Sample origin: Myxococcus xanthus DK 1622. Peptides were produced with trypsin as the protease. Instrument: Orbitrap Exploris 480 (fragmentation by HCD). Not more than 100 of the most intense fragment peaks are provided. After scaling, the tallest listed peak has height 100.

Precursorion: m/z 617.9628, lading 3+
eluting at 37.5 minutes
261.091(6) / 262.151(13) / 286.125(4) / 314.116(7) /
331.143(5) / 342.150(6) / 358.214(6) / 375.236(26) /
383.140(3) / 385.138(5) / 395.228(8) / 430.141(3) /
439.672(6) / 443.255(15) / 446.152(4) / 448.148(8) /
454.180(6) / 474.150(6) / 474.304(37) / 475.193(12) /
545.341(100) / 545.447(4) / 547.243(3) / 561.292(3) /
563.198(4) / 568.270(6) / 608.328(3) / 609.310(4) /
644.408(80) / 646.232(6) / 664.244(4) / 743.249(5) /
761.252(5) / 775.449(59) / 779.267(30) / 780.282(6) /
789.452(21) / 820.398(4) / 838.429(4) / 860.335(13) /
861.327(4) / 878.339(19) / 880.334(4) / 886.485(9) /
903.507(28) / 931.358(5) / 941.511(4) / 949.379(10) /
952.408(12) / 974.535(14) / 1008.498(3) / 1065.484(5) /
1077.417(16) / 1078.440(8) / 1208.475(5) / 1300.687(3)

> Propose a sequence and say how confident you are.
EMAC[Carbamidomethyl]ATDVAQMVAVLSR [99%]

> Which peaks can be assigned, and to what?
* 262.15 = y2
* 375.24 = y3
* 474.30 = y4
* 545.34 = y5
* 644.41 = y6
* 775.45 = y7
* 903.51 = y8
* 261.09 = b2
* 563.20 = b5
* 664.24 = b6
* 779.27 = b7
* 878.34 = b8
* 949.38 = b9
* 1208.48 = b11
* 886.49 = y8-17
* 443.26 = y8-18^2
* 314.12 = b3-18
* 474.15 = b4-18
* 646.23 = b6-18
* 860.34 = b8-18
* 931.36 = b9-18
* 331.14 = internal AQM
* 448.15 = internal C[Carbamidomethyl]ATD

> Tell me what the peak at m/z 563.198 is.
For m/z 563.198, the assignment is b5: the first 5 residues (EMACA), charge 1+.

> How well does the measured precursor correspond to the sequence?
With a calculated m/z of 617.9636, the error comes to -1.2 ppm.

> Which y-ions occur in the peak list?
y2, y3, y4, y5, y6, y7 and y8.

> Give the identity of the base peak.
The peak at m/z 545.341 is y5: the last 5 residues (AVLSR), charge 1+.